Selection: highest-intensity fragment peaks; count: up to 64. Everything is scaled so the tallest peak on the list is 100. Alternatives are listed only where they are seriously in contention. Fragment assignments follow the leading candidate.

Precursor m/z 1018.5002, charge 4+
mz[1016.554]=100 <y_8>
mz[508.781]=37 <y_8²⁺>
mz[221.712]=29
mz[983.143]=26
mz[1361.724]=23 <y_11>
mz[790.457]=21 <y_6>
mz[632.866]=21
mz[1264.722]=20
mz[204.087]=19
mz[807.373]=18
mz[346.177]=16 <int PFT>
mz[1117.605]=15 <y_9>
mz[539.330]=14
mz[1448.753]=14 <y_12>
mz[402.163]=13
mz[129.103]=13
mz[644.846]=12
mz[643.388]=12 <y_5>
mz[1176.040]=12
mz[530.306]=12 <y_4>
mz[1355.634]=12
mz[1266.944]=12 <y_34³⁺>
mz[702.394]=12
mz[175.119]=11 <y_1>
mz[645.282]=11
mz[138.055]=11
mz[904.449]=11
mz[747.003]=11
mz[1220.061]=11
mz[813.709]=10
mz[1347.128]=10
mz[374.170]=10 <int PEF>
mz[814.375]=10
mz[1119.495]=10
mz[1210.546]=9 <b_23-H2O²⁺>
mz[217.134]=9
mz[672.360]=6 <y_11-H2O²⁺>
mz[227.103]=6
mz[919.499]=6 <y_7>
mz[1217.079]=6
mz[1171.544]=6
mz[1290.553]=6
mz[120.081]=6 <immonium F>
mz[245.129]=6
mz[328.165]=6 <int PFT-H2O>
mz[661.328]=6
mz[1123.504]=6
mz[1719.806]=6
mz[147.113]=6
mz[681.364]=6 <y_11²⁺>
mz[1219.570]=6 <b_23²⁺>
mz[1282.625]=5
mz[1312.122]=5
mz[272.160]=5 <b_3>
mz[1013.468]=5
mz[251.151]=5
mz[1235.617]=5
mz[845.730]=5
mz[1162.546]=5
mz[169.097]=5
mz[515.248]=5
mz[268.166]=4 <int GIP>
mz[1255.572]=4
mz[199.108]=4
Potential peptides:
#1 TGIPAVESTHQQQHSPQNTHSDGAISPFTPEFLVQQR at M+1 (0.50)
#2 TGIPAVESTHQQQHSPQN(deam)THSDGAISPFTPEFLVQQR (0.15)
#3 TGIPAVESTHQQQHSPQ(deam)NTHSDGAISPFTPEFLVQQR (0.10)

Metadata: organism=Homo sapiens. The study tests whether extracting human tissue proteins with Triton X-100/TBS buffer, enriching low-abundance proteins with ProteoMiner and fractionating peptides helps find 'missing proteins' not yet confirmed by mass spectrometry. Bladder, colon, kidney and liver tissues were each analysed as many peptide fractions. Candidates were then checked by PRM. Sample conditions: material: kidney tissue; method: LC-MS/MS, Q Exactive HF. Ions fragmented via HCD.